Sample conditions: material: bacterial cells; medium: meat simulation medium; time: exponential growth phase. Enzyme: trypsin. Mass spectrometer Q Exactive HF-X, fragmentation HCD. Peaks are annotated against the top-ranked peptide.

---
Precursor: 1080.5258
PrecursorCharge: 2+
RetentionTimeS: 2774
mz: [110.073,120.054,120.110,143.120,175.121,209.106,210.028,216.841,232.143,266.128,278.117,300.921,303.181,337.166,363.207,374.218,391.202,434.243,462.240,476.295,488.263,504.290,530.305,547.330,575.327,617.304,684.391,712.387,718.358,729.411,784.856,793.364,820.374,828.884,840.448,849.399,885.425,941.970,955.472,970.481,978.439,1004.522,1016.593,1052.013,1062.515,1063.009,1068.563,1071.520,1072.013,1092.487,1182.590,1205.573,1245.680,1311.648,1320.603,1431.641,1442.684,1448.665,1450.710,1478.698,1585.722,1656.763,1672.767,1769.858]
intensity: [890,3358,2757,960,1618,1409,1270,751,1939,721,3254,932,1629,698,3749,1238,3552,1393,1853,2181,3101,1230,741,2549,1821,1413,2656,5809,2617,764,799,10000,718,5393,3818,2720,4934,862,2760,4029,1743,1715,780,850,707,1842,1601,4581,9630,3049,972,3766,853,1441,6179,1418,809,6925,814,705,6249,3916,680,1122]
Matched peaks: 175.12 (y(1) +R), 232.14 (y(2) +G), 303.18 (y(3) +A), 374.22 (y(4) +A), 488.26 (y(5) +N), 617.30 (y(6) +E), 718.36 (y(7) +T), 849.40 (y(8) +M), 978.44 (y(9) +E), 1092.49 (y(10) +N), 1205.57 (y(11) +L), 1320.60 (y(12) +D), 1448.67 (y(13) +Q), 1585.72 (y(14) +H), 793.36 (y(14)^2), 1656.76 (y(15) +A), 828.88 (y(15)^2), 1769.86 (y(16) +L), 885.43 (y(16)^2), 941.97 (y(17)^2 +I), 970.48 (y(18)^2 +G), 1052.01 (y(19)^2 +Y), 278.12 (b(3) +GYG), 391.20 (b(4) +I), 504.29 (b(5) +L), 575.33 (b(6) +A), 712.39 (b(7) +H), 840.45 (b(8) +Q), 955.47 (b(9) +D), 1068.56 (b(10) +L), 1311.65 (b(12) +NE), 1442.68 (b(13) +M), 1431.64 (y(13)-NH3), 784.86 (y(14)-NH3^2), 820.37 (y(15)-NH3^2), 363.21 (a(4)), 476.30 (a(5)), 547.33 (a(6)), 684.39 (a(7)), 1071.52 (precursor-H2O^2), 1072.01 (precursor-NH3^2), 209.11 (AH internal), 266.13 (HQ internal), 337.17 (AHQ internal), 110.07 (imm. H)
Rank 1: GYGILAHQDLNEMTENAAGR (near certain)
Modifications: none
Calculated mass: 2159.0066 Da
Precursor mass error: +14.1 ppm
Bond coverage: 19 of 19
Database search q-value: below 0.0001
Source protein: Cysteine--tRNA ligase (cysS, A0AB35FZW8)
Protein's organism: Leuconostoc gelidum
Stretches of unproven order: none